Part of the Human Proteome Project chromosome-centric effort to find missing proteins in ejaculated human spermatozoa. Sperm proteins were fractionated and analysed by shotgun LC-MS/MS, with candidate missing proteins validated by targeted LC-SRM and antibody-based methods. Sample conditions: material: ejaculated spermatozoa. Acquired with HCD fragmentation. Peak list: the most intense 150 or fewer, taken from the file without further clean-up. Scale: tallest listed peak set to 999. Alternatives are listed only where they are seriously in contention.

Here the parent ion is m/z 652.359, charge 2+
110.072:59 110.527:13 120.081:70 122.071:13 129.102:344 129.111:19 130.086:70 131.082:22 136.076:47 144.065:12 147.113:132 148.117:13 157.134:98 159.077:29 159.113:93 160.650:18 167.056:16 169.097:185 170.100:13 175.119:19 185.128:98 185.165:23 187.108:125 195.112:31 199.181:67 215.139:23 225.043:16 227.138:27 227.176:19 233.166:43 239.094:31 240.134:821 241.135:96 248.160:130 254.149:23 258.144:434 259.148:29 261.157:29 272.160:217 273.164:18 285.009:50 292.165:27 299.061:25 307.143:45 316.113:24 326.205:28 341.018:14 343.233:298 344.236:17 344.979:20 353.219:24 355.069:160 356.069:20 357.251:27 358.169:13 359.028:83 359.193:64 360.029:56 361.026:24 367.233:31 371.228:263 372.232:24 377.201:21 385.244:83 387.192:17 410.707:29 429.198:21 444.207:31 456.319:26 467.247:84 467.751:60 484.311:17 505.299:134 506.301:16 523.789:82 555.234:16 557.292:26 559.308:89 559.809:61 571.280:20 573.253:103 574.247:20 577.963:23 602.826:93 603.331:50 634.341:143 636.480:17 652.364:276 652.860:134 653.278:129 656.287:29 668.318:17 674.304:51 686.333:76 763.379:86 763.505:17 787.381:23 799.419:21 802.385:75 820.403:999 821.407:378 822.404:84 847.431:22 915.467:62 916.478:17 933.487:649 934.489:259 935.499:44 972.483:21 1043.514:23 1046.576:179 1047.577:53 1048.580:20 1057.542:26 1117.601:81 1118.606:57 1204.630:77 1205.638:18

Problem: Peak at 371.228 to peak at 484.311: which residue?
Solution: Peak-to-peak difference 113.083; matches leucine or isoleucine (L/I), residue mass 113.084.

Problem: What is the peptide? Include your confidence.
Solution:
#1 VSALIGEEKETK: almost certain

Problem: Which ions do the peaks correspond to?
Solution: y1 147.11; y2 248.16; y3 377.20; y4 505.30; y5 634.34; y6 763.38; y7 820.40; y7++ 410.71; y8 933.49; y8++ 467.25; y9 1046.58; y9++ 523.79; y10 1117.60; y10++ 559.31; y11 1204.63; y11++ 602.83; b2 187.11; b3 258.14; b4 371.23; b5 484.31; b8 799.42; y1-H2O 129.10; y1-NH3 130.09; y3-H2O 359.19; y7-H2O 802.39; b2-H2O 169.10; b3-H2O 240.13; b4-H2O 353.22; a2 159.11; a4 343.23; a5 456.32; int. SA-CO 131.08; int. AL-CO 157.13; int. SA 159.08; int. AL 185.13; int. LI-CO 199.18; int. LI 227.18; int. SAL-H2O 254.15; int. SAL 272.16; int. GEE 316.11; int. SALI 385.24; int. IGEE 429.20; int. GEEK 444.21; y1 isotope 148.12; b2-H2O isotope 170.10; b3-H2O isotope 241.14; b3 isotope 259.15; int. SAL isotope 273.16; a4 isotope 344.24; b4 isotope 372.23; y8++ isotope 467.75; y4 isotope 506.30; y10++ isotope 559.81; y11++ isotope 603.33; y7 isotope 821.41; y7 2nd isotope 822.40; y8 isotope 934.49; y8 2nd isotope 935.50; y9 isotope 1047.58; y9 2nd isotope 1048.58; y10 isotope 1118.61; y11 isotope 1205.64